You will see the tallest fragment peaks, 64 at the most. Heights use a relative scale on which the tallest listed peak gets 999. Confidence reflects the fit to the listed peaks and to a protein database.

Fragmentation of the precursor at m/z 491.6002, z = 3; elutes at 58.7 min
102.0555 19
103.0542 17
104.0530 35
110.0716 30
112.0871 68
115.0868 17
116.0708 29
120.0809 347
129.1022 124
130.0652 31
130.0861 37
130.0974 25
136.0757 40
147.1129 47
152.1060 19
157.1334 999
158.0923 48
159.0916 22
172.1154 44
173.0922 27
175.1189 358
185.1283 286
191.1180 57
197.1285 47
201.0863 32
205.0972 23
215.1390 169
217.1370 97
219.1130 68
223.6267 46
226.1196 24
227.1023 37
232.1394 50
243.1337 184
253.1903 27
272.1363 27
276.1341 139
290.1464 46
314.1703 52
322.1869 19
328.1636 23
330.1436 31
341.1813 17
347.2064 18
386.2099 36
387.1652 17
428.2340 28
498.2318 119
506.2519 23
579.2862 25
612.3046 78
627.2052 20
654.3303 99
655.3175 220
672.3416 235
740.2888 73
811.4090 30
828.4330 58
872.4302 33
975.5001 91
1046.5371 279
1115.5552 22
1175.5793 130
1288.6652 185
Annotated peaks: {"y1+": 175.12, "y2+": 290.15, "y3++": 223.63, "y5+": 672.34, "y6++": 386.21, "y7+": 828.43, "y8+": 975.50, "y9+": 1046.54, "y10+": 1175.58, "y11+": 1288.67, "b2+": 185.13, "y1-NH3+": 158.09, "y2-H2O+": 272.14, "y3-H2O+": 428.23, "y5-H2O+": 654.33, "y5-NH3+": 655.32, "y5-NH3++": 328.16, "y7-NH3+": 811.41, "y10-H2O++": 579.29, "a2+": 157.13, "internal EA-CO": 173.09, "internal AF-CO": 191.12, "internal VP": 197.13, "internal EA": 201.09, "internal FG": 205.10, "internal LE-CO": 215.14, "internal AF": 219.11, "internal PE": 227.10, "internal LE": 243.13, "internal AFG": 276.13, "internal LEA": 314.17, "internal PERD": 498.23, "E immonium": 102.06, "R-NH3 immonium": 112.09, "F immonium": 120.08}
Interpretation: AILEAFGVPERDR
Posterior probability: 99%
Mods: none
Formula: C65H105N19O20
Monoisotopic mass: 1471.7783 Da
Precursor error: +0.3 ppm
Explained intensity: 81%
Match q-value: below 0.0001
Protein: Tautomerase enzyme family protein (BG04_2800, A0A0B6AIA8)
Position in protein: 27-39
Order not shown by the fragments: A1-I2, P9-E10

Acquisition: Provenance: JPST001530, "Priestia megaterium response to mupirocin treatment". Sample origin: Priestia megaterium NBRC 15308 = ATCC 14581. The peptides result from digestion with trypsin. Measurements were performed with Q Exactive as the instrument.